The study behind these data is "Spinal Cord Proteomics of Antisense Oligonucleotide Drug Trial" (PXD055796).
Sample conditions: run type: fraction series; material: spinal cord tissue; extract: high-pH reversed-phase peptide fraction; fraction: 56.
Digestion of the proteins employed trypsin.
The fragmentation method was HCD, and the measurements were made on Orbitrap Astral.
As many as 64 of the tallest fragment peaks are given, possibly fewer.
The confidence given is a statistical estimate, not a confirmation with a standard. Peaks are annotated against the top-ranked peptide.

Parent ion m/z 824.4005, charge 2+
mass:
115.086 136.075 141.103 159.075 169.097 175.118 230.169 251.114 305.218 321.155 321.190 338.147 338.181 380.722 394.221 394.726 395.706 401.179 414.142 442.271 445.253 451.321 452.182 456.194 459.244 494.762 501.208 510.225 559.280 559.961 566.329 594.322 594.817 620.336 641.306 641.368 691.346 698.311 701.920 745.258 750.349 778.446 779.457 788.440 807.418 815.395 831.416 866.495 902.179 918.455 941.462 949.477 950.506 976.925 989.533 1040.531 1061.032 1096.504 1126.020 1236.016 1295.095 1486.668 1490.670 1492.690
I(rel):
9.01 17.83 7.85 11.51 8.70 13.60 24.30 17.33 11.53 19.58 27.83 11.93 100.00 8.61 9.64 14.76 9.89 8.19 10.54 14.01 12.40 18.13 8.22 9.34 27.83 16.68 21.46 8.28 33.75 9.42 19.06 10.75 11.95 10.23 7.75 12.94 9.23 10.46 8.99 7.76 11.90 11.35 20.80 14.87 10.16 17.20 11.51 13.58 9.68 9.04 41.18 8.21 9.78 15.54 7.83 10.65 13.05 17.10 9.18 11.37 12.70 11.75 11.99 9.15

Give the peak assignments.
y1 +R = 175.118; y2 +Y = 338.181; y4 +GD = 510.225; y6 +TS = 698.311; b3 +[TMTpro]-GTM = 594.322; b5 +IA = 778.446; b7 +GD = 950.506; y2-NH3 = 321.155; a3 = 566.329; precursor-H2O(2+) = 815.395; imm. Y = 136.075

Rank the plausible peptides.
[TMTpro]-GTMIAGDTSGDYR, probability 99%

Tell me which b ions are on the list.
b3, b5 and b7.